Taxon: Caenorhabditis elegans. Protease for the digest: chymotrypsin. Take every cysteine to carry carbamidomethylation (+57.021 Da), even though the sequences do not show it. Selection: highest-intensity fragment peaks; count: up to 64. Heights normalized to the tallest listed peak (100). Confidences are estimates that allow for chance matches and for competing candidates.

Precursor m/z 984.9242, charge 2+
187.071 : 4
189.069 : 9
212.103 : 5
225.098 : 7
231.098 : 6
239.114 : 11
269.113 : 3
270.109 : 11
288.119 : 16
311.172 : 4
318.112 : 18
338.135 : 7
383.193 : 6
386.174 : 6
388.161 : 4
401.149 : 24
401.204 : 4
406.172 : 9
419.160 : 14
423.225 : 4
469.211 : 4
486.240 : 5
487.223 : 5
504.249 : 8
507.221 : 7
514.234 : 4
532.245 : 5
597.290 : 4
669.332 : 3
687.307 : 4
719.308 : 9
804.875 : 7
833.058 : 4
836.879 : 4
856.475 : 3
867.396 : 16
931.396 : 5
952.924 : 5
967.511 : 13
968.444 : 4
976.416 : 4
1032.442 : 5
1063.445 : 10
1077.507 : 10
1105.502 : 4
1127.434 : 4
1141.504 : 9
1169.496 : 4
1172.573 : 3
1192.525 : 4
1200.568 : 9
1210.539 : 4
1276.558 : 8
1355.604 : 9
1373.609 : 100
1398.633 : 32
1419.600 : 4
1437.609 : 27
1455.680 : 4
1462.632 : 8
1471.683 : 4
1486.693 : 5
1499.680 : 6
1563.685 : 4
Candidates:
#1 MGETLPNVSRDM[+15.9949]DTHSY (prob. 0.99)
Modified residues: oxidation on M12
Formula: C80H125N23O31S2
Precursor error: -0.8 ppm
Share of listed intensity explained: 68%
Bonds covered: 9 of 16
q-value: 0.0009
From protein: Probable methylmalonate-semialdehyde/malonate-semialdehyde dehydrogenase [acylating], mitochondrial (alh-8, P52713)
Observed mass: 1967.834 Da
Cleavage: one end was not made by the enzyme
Residues the ladder does not order: M1-G2, P6-V8, S9-D11, M12-D13, S16-Y17
Assigned peaks:
187.071 : 4 (?)
189.069 : 9 (b2)
212.103 : 5 (?)
225.098 : 7 (?)
231.098 : 6 (?)
239.114 : 11 (?)
269.113 : 3 (y2)
270.109 : 11 (internal GET-H2O)
288.119 : 16 (internal GET)
311.172 : 4 (internal PNV)
318.112 : 18 (b3)
338.135 : 7 (?)
383.193 : 6 (?)
386.174 : 6 (?)
388.161 : 4 (y3-H2O)
401.149 : 24 (b4-H2O)
401.204 : 4 (internal GETL)
406.172 : 9 (y3)
419.160 : 14 (b4)
423.225 : 4 (?)
469.211 : 4 (?)
486.240 : 5 (?)
487.223 : 5 (?)
504.249 : 8 (a5)
507.221 : 7 (y4)
514.234 : 4 (b5-H2O)
532.245 : 5 (b5)
597.290 : 4 (?)
669.332 : 3 (internal PNVSRD)
687.307 : 4 (y12-CH4SO^2)
719.308 : 9 (y12^2)
804.875 : 7 (?)
833.058 : 4 (?)
836.879 : 4 (?)
856.475 : 3 (?)
867.396 : 16 (?)
931.396 : 5 (?)
952.924 : 5 (p-CH4SO^2)
967.511 : 13 (?)
968.444 : 4 (?)
976.416 : 4 (p-NH3^2)
1032.442 : 5 (?)
1063.445 : 10 (y9-CH4SO)
1077.507 : 10 (?)
1105.502 : 4 (?)
1127.434 : 4 (y9)
1141.504 : 9 (?)
1169.496 : 4 (?)
1172.573 : 3 (a11)
1192.525 : 4 (?)
1200.568 : 9 (b11)
1210.539 : 4 (?)
1276.558 : 8 (y11-CH4SO)
1355.604 : 9 (?)
1373.609 : 100 (y12-CH4SO)
1398.633 : 32 (b13-CH4SO)
1419.600 : 4 (y12-H2O)
1437.609 : 27 (y12)
1455.680 : 4 (?)
1462.632 : 8 (b13)
1471.683 : 4 (?)
1486.693 : 5 (y13-CH4SO)
1499.680 : 6 (b14-CH4SO)
1563.685 : 4 (b14)